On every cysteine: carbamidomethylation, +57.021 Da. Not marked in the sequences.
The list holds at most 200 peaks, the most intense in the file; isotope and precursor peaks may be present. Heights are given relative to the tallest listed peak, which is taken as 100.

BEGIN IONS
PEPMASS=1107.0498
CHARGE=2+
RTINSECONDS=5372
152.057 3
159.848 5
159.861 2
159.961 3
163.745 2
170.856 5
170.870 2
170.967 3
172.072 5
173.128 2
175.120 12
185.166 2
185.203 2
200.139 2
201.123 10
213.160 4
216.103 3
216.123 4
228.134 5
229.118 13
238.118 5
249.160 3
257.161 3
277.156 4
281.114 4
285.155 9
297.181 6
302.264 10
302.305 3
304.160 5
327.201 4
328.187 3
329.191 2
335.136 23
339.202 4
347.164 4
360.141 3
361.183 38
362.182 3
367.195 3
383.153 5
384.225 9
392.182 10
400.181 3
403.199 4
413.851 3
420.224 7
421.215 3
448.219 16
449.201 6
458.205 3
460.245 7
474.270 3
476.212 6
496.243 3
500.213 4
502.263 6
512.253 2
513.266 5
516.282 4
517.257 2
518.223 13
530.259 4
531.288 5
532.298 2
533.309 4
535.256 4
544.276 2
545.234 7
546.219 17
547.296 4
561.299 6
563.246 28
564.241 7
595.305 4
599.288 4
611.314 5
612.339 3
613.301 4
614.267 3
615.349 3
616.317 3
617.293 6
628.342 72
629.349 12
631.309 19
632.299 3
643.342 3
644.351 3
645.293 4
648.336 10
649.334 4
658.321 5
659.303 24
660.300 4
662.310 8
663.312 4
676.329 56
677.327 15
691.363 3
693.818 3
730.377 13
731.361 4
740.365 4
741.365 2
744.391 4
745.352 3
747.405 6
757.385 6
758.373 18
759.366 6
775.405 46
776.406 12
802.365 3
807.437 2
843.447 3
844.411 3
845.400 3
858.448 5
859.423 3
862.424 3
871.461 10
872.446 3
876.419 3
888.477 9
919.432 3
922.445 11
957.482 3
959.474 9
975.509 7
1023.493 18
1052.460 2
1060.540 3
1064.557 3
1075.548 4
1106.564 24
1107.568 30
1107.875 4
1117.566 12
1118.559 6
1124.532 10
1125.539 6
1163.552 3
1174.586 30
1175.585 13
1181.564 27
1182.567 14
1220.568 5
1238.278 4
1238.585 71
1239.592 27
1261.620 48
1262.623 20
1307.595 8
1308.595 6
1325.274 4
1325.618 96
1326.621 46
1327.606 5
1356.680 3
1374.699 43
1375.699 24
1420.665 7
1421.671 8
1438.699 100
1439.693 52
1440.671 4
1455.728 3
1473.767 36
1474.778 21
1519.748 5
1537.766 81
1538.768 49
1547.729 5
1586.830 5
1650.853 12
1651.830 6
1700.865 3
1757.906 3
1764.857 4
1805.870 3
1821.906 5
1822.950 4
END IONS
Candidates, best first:
1. DLYGNIVLSGGTTM[Oxidation]FPGIGER, 99%
PTMs: oxidation on M14
Formula: C97H153N25O32S
Mass error: +0.7 ppm
Bond coverage: 19 of 20
Protein match: Actin (ACT1, D7FQK6)
Protein positions: 293-313
Organism: Ectocarpus siliculosus
Precursor neutral mass: 2212.085 Da
Ion assignments: 1438.699 [b14] | 1325.618 [y13] | 1537.766 [y15] | 628.342 [y6] | 1238.585 [y12] | 676.329 [b6] | 1439.693 [b14 13C] | 1538.768 [y15 13C] | 1261.620 [y13-CH4SO] | 775.405 [b7] | 1326.621 [y13 13C] | 1374.699 [y14-CH4SO] | 361.183 [y3] | 1473.767 [y15-CH4SO] | 1174.586 [y12-CH4SO] | 563.246 [b5] | 1239.592 [y12 13C] | 1181.564 [y11] | 659.303 [b6-NH3] | 1375.699 [y14-CH4SO 13C] | 335.136 [int. YGN] | 1474.778 [y15-CH4SO 13C] | 1262.623 [y13-CH4SO 13C] | 758.373 [b7-NH3] | 1023.493 [y9] | 546.219 [b5-NH3] | 448.219 [int. LYGN] | 677.327 [b6 13C] | 1182.567 [y11 13C] | 1175.585 [y12-CH4SO 13C] | 229.118 [b2] | 1117.566 [y11-CH4SO] | 776.406 [b7 13C] | 1650.853 [y16] | 629.349 [y6 13C] | 175.120 [y1] | 922.445 [y8] | 392.182 [b3] | 871.461 [b8-NH3] | 648.336 [a6] | 201.123 [a2] | 1124.532 [y10] | 888.477 [b8] | 285.155 [int. GNI] | 384.225 [int. GNIV] | 1307.595 [y13-H2O] | 1421.671 [b14-NH3] | 975.509 [b9] | 545.234 [b5-H2O] | 1420.665 [b14-H2O] | 449.201 [b4] | 757.385 [b7-H2O] | 1118.559 [y11-CH4SO 13C] | 1308.595 [y13-H2O 13C] | 747.405 [a7] | 1125.539 [y10 13C] | 531.288 [y5] | 1519.748 [y15-H2O] | 1821.906 [y18] | 228.134 [int. NI] | 658.321 [b6-H2O] | 611.314 [y6-NH3] | 304.160 [y2] | 858.448 [y8-CH4SO] | 1220.568 [y12-H2O] | 172.072 [int. GN] | 649.334 [a6 13C] | 327.201 [int. NIV] | 213.160 [int. IV] | 277.156 [int. LY] | 474.270 [y4] | 1060.540 [y10-CH4SO] | 1163.552 [y11-H2O] | 249.160 [int. LY-CO] | 200.139 [int. NI-CO] | 185.166 [int. IV-CO]

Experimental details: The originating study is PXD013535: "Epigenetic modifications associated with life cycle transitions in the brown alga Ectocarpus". Source organism: Ectocarpus siliculosus. The enzyme used for digestion was trypsin. Tandem mass spectra were obtained on Q Exactive HF-X by means of HCD fragmentation.